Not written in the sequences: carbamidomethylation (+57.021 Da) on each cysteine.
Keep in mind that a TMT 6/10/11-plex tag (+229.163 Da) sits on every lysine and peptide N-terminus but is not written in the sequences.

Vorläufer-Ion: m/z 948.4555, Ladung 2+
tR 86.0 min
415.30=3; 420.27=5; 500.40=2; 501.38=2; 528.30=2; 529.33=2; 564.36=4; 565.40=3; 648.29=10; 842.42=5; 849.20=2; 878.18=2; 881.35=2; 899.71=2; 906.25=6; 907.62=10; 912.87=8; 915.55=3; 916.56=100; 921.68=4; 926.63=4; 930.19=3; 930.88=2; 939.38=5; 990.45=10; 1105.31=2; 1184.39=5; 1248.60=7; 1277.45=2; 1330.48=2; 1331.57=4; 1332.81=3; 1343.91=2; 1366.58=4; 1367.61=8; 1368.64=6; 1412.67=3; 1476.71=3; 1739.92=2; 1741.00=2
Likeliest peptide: EM(ox)LTADNLDIDNMR, probability 90%
Share of listed intensity explained: 16% | Bonds covered: 3 of 13 | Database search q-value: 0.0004 | Source protein: Pseudouridylate synthase 7 homolog (PUS7, Q96PZ0) | Residues: 549-562 | Observed mass: 1894.896 Da | Order taken from the database: E1-D6, N7-D9, I10-D11, N12-R14
Explained peaks:
420.27  y3
648.29  y5
939.38  precursor-H2O++
990.45  y8
1248.60  b9
1476.71  b11

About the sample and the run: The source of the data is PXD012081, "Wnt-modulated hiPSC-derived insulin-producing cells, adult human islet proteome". Species: Homo sapiens. Digestion: trypsin. Instrument = Orbitrap Fusion; fragmentation = CID. Low-resolution MS/MS; allow 0.5 m/z on fragment masses.